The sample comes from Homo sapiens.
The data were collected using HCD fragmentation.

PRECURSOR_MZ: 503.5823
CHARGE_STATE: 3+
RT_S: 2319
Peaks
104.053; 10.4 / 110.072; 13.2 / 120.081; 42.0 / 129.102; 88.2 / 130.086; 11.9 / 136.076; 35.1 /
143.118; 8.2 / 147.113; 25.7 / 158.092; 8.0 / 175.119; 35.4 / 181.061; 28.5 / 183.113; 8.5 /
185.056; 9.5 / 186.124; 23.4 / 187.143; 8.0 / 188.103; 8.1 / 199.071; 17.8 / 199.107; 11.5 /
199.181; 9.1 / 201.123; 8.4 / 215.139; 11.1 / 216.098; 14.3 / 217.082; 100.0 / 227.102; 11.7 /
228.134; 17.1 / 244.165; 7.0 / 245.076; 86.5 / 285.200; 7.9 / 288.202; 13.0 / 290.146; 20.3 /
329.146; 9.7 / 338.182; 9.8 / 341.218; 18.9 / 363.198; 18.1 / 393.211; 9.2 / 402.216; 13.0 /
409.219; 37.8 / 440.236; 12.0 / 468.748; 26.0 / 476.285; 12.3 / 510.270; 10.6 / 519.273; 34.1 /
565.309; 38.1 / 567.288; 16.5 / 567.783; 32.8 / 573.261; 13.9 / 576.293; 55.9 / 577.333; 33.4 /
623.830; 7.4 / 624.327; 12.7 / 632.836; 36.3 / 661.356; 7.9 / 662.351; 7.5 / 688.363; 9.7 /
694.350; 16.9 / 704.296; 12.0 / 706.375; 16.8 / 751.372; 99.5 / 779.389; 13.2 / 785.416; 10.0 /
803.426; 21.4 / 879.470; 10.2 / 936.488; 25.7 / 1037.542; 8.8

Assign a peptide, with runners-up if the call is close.
DELNTGKGEGVAYR (high, 99%)

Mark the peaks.
175.119  y1
338.182  y2
409.219  y3
565.309  y5
694.350  y6
751.372  y7
879.470  y8
440.236  y8++
936.488  y9
468.748  y9++
1037.542  y10
519.273  y10++
576.293  y11++
632.836  y12++
245.076  b2
158.092  y1-NH3
510.270  y10-H2O++
567.288  y11-H2O++
567.783  y11-NH3++
623.830  y12-H2O++
624.327  y12-NH3++
217.082  a2
186.124  internal GK
188.103  internal NT-CO
216.098  internal NT
228.134  internal LN
136.076  Y immonium

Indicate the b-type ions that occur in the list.
b2.